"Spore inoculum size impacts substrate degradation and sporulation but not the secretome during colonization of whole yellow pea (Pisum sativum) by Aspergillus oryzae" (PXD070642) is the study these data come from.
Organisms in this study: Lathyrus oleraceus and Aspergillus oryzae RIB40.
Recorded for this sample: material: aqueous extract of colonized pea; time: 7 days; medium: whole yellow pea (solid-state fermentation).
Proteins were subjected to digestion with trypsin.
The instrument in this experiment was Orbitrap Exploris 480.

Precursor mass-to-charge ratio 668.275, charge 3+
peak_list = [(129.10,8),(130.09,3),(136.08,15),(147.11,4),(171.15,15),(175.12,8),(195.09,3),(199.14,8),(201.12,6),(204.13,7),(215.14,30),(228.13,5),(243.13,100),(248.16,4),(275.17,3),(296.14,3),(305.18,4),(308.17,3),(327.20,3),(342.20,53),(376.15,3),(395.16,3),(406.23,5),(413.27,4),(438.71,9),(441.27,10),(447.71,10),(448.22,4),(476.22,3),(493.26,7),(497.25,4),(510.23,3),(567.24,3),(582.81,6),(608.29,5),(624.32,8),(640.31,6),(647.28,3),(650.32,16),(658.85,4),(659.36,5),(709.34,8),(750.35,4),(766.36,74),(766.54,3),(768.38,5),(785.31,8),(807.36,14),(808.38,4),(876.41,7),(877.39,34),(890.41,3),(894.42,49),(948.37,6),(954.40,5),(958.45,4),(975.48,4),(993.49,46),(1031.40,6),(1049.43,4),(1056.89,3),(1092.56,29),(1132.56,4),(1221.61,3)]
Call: AGDTHSTDYTM(+15.99)GEW(+31.99)AANK
Confidence in the match: doubtful, 35%
Peak labels: [(136.08, "Y immonium"), (807.36, "y7"), (129.10, "y1-H2O"), (785.31, "b8"), (948.37, "b9"), (1031.40, "b10-H2O"), (954.40, "y8"), (147.11, "y1"), (1049.43, "b10"), (750.35, "y6"), (130.09, "y1-NH3")]